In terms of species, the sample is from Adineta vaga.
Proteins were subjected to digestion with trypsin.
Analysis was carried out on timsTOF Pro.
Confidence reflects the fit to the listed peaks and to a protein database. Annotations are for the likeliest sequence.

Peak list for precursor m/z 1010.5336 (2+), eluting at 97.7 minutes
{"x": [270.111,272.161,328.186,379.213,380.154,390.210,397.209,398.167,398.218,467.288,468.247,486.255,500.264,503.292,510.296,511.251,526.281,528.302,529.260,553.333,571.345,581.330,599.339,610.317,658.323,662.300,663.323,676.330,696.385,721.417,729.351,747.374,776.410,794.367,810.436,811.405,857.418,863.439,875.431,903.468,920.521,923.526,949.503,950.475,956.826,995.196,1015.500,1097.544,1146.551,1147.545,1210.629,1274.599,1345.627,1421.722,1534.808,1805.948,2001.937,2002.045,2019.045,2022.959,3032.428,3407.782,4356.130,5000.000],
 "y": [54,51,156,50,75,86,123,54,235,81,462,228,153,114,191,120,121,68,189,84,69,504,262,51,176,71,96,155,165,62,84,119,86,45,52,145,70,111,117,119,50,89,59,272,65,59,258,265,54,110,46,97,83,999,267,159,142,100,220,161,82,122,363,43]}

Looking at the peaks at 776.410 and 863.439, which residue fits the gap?
The spacing comes out at 87.029. That corresponds to serine (S), residue mass 87.032.

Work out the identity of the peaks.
{"390.210": "y3", "503.292": "y4", "663.323": "y5", "776.410": "y6", "863.439": "y7", "950.475": "y8", "1097.544": "y9", "1210.629": "y10", "1421.722": "y12", "1534.808": "y13", "1805.948": "y16", "903.468": "y16^2", "328.186": "b3", "486.255": "b5", "599.339": "b6", "696.385": "b7", "810.436": "b8", "923.526": "b9", "468.247": "b5-H2O", "581.330": "b6-H2O", "571.345": "a6", "272.161": "int LAS"}

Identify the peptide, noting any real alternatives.
DVLASLPNIFSSLC[+57.0215]LNTR
How sure: 98%
Probable second peptide in the scan: EQASLFAQMGFDGLFFGR (2+, m/z 1010.99): y4 526.281, b5 529.260, b6 676.330, y7 811.405, b8 875.431, y9 1015.500, y11 1274.599, y12 1345.627